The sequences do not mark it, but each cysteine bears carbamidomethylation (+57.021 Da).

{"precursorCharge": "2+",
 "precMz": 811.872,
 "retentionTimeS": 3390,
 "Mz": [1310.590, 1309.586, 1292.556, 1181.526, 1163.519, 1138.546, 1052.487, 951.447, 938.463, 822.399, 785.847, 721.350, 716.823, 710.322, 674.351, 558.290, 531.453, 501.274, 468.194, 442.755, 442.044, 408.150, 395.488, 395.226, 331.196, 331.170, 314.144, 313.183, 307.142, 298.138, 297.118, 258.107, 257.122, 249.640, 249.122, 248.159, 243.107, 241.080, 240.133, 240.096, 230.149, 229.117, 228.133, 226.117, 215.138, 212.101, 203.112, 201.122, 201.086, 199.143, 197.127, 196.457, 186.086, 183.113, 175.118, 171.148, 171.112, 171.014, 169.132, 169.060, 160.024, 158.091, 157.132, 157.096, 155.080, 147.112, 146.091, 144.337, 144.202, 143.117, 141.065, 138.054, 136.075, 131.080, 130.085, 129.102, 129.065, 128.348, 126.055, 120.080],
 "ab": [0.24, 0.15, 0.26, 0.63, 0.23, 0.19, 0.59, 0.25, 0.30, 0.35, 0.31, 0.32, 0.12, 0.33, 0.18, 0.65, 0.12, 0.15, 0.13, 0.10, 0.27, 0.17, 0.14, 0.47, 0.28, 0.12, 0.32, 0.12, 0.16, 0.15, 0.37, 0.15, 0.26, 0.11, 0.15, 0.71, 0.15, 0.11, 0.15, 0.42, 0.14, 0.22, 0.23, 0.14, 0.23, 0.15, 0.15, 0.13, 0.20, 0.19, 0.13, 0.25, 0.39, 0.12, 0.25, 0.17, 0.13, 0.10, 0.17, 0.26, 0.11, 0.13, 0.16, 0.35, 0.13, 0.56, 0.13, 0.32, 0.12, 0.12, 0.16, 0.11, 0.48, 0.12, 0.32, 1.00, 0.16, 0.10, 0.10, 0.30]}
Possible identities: {"ANQQETETYYFTK": "secure, 99%"}
Calculated monoisotopic mass: 1621.7260 Da
Explained intensity: 55%
Backbone bonds with an ion: 11 of 12
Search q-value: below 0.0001
Taxon: Sparus aurata
Order not shown by the fragments: A1-N2
Fragment matches: 120.080 -> F immonium | 129.102 -> y1-H2O | 130.085 -> y1-NH3 | 136.075 -> Y immonium | 147.112 -> y1 | 158.091 -> a2 | 169.060 -> b2-NH3 | 186.086 -> b2 | 230.149 -> y2-H2O | 240.096 -> internal-QE-H2O | 243.107 -> internal-NQ | 248.159 -> y2 | 249.122 -> internal-FT | 257.122 -> internal-QQ | 258.107 -> internal-QE | 297.118 -> b3-NH3 | 314.144 -> b3 | 395.226 -> y3 | 558.290 -> y4 | 710.322 -> y11-H2O++ | 721.350 -> y5 | 822.399 -> y6 | 951.447 -> y7 | 1052.487 -> y8 | 1163.519 -> y9-H2O | 1181.526 -> y9 | 1292.556 -> y10-NH3 | 1309.586 -> y10 | 1310.590 -> y10 iso1

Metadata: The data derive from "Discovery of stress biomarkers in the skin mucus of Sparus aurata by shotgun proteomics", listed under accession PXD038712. The biological source of the sample is Sparus aurata. The sample: material: skin mucus; treatment: hypoxia. Enzyme used for proteolysis: trypsin. Measured on Q Exactive.